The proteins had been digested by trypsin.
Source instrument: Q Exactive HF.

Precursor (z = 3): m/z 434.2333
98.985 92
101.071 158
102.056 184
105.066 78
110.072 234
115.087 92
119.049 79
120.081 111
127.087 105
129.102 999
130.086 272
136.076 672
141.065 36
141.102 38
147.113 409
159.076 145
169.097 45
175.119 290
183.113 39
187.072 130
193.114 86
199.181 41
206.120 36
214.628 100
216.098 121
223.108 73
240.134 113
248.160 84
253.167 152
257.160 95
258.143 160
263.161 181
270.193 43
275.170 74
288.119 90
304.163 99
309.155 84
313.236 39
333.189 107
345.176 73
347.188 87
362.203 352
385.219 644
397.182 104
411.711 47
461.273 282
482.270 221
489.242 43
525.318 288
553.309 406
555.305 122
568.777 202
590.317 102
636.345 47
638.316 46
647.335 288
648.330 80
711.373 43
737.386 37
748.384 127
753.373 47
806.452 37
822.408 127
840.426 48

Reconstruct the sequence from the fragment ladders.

The precursor's neutral mass is 1299.678 Da, given m/z 434.2333 and charge 3+.

The y ladder begins at 19.018 (water plus a proton) and is read from the C-terminus:
y1 147.113: +128.095 = K
y2 275.170: +128.057 = Q
y3 362.203: +87.033 = S
y4 461.273: +99.070 = V
y5 590.317: +129.044 = E
y6 647.335: +57.018 = G
y7 748.384: +101.049 = T
What is left from the last y ion to MH+: 552.30 = a gap of unknown composition

b ions, from the N-terminus, starting at a proton (1.007):
b2 270.193: +269.186 = perhaps L/I + R (order unknown)
b3 385.219: +115.026 = D
b4 482.270: +97.051 = P
b5 553.309: +71.039 = A
b7 711.373: +158.064 = perhaps A + S, or G + T (order unknown)
b8 840.426: +129.053 = E

What the steps support is {269.186}DPATGEVSQK; they leave the rest open.

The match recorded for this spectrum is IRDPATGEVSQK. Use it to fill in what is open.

269.186: IR, 269.185 by calculation
Total: 1299.678 Da calculated, 1299.678 Da from the precursor.

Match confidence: 99%
Interpreted peaks:
  101.071 immonium Q
  102.056 immonium E
  127.087 b2-NH3²⁺
  129.102 y1-H2O
  130.086 y1-NH3
  141.065 internal-TG-H2O
  141.102 internal-PA-CO
  147.113 y1
  159.076 internal-TG
  169.097 internal-PA
  187.072 internal-GE
  193.114 b3²⁺
  216.098 internal-SQ
  253.167 b2-NH3
  257.160 y2-H2O
  258.143 y2-NH3
  270.193 b2
  275.170 y2
  288.119 internal-TGE
  345.176 y3-NH3
  347.188 b7-H2O²⁺
  362.203 y3
  385.219 b3
  411.711 b8-H2O²⁺
  461.273 y4
  482.270 b4
  525.318 a5
  553.309 b5
  590.317 y5
  636.345 b6-H2O
  647.335 y6
  711.373 b7
  748.384 y7
  822.408 b8-H2O
  840.426 b8